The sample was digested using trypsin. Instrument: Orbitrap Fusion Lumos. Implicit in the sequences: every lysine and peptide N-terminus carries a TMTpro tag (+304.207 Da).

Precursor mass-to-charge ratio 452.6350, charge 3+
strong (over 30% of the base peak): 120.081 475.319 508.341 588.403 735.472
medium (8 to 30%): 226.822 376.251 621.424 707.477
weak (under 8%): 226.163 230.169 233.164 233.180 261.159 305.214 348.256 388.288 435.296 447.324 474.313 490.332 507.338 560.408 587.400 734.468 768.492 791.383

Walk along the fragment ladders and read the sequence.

The precursor appears at m/z 452.6350 with charge 3+; its neutral mass is 1354.883 Da.

Here is the y series, read from the C-terminus and starting from water plus a proton (19.018):
y2 508.341: +489.323 = a gap that may be G + K(+304.21) (this step gives no order)
y3 621.424: +113.083 = L/I
y4 768.492: +147.068 = F
Going from the last y ion to the whole peptide (MH+): 587.40 = a gap (residues unknown)

b series, read from the N-terminus, starting from a proton (1.007):
b1 376.251: +375.244 = A with the terminal +304.21
b2 475.319: +99.068 = V
b3 588.403: +113.084 = L/I
b4 735.472: +147.069 = F
End of the b ladder to MH+ - H2O: 602.41 = a gap (residues unknown)

The steps fix AVLFL[489.323 Da], where a mass stands for residues that they leave open. Each L may be isoleucine.

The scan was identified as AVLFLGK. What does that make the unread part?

GK[+304.2071] accounts for the 489.323 gap (calc. 489.324).
Total: 1354.883 Da calculated, 1354.883 Da from the precursor.

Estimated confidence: 99%
Peaks accounted for: 120.081 -> imm(F), 226.163 -> y1^2, 233.164 -> internal-LF-CO, 261.159 -> internal-LF, 305.214 -> whole tag, 348.256 -> a1, 376.251 -> b1, 447.324 -> a2, 475.319 -> b2, 490.332 -> y2-H2O, 508.341 -> y2, 560.408 -> a3, 588.403 -> b3, 621.424 -> y3, 707.477 -> a4, 735.472 -> b4, 768.492 -> y4